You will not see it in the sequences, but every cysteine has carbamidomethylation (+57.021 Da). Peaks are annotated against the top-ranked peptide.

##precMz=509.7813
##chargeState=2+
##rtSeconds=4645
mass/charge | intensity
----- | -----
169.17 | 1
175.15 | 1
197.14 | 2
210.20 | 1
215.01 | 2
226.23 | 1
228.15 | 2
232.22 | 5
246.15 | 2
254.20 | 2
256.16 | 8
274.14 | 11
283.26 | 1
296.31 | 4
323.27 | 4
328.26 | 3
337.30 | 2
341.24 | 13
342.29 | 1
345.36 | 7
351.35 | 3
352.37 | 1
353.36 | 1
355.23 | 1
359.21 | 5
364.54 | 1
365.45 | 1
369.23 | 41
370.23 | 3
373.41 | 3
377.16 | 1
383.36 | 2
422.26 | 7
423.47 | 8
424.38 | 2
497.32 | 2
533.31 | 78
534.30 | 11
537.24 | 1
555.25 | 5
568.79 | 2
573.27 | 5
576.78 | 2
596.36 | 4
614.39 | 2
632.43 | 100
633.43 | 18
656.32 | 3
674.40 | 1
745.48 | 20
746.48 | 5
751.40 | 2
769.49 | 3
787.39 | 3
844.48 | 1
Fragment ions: y(6) at 632.43; y(5) at 533.31; b(4)-H2O at 369.23; y(7) at 745.48; y(6) 13C at 633.43; b(3) at 274.14; y(5) 13C at 534.30; b(3)-H2O at 256.16; y(3) at 345.36; b(6)-H2O at 555.25; a(4) at 359.21; y(7) 13C at 746.48; y(2) at 232.22; b(6) at 573.27; b(7)-H2O at 656.32; b(8)-H2O at 769.49; y(7)^2 at 373.41; b(8) at 787.39; y(3)-NH3 at 328.26
Assignment: DGTIVSTIGR (99%)
PTMs: none
Formula: C42H75N13O16
Monoisotopic mass: 1017.5455 Da
Mass error: +2.5 ppm
Intensity explained: 79%
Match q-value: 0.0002
Taxon: Bdellovibrio bacteriovorus
Precursor neutral mass: 1017.548 Da

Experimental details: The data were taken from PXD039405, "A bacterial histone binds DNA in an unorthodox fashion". Cleaved with trypsin. The method of fragmentation was CID. Fragments were measured at unit resolution, so match them within 0.5 m/z.